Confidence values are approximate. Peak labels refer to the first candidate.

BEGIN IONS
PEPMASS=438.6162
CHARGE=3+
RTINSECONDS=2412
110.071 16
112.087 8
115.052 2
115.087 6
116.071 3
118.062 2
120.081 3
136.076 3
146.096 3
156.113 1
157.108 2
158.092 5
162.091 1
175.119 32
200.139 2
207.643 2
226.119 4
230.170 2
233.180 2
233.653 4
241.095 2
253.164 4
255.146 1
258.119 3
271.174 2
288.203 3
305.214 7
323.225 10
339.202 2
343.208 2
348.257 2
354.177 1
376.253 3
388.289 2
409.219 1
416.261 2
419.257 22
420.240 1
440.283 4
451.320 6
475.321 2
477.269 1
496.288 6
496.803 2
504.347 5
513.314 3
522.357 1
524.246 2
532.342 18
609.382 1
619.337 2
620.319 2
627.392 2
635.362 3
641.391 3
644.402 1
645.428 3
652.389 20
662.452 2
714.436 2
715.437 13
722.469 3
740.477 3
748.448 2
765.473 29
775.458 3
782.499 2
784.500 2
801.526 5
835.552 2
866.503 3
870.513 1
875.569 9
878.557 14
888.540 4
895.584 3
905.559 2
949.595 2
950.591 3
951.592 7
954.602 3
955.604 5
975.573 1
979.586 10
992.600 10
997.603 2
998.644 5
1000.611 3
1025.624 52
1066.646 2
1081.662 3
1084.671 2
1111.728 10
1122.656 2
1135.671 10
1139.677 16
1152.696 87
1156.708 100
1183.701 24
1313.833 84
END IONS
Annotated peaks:
- y1, 175.119
- y2, 288.203
- y3, 416.261
- y4, 513.314
- y6, 782.499
- y7, 895.584
- b1, 419.257
- b2, 532.342
- b3, 645.428
- b4, 801.526
- y1-18, 157.108
- y1-17, 158.092
- y2-17, 271.174
- y4-17, 496.288
- y5-17, 652.389
- y6-17, 765.473
- y7-17, 878.557
- b4-17, 784.500
- a2, 504.347
- prec, 1313.833
- internal PQL, 339.202
- R-17 immonium, 112.087
- whole tag, 305.214
Suggested sequence: [TMTpro]-NILRPQLR, probability 99%
Modified residues: a TMTpro tag on the N-terminus; Elemental formula: C52[13C]7H105N17[15N]2O14; Mass error: +0.3 ppm; Bonds covered: 7 of 7; Protein match: Exosome complex component 10 (Exosc10, D4A1X2); Location: 179-186; Protein's organism: Rattus norvegicus; Neutral mass: 1312.827 Da

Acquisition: The sample analysed here came from Rattus norvegicus. Experimental condition: material: hippocampus; time: aged (70 weeks old at start); tmt mix: ethanol gavage and water gavage rats; fraction: 15. The digestion used trypsin. Acquisition instrument: Q Exactive HF.